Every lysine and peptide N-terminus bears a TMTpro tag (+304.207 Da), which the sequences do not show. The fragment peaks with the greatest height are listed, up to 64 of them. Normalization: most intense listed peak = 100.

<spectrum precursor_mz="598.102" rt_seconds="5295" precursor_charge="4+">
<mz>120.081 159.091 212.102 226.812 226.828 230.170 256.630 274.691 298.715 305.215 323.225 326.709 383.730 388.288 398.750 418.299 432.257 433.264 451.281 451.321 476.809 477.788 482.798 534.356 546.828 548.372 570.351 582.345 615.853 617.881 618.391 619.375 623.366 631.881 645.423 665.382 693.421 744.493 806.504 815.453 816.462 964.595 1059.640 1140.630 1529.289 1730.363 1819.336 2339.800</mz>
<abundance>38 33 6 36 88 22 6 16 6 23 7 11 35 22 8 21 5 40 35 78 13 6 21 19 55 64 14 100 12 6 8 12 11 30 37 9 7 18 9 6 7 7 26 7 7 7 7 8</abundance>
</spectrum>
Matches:
  LPHNVVQAVISSFNQK [99%]
Modified residues: only the fixed ones
Elemental formula: C96[13C]14H179N25[15N]4O29
Intensity explained: 45%
Bonds covered: 10 of 15
Protein match: FliG protein (fliG, Q6MIY0)
Position in protein: 405-420
Precursor neutral mass: 2388.379 Da
Order not shown by the fragments: P2-H3, I10-F13, N14-Q15
Identified fragments:
120.08 imm. F
305.22 tag ion
326.71 b3^2+
383.73 b4^2+
418.30 b1
433.26 b5^2+
451.32 y1
482.80 b6^2+
546.83 b7^2+
582.35 b8^2+
623.37 b9-NH3^2+
631.88 b9^2+
693.42 y3
964.60 b6

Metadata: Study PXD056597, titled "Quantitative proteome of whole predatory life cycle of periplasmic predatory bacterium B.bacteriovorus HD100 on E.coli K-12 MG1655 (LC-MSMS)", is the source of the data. This one is from Bdellovibrio bacteriovorus HD100. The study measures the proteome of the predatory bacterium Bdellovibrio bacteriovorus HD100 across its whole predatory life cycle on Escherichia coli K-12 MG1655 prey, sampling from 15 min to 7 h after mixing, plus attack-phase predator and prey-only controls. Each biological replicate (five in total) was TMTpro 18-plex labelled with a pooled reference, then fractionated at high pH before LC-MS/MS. Digest: trypsin. Acquisition was done on Orbitrap Fusion Lumos.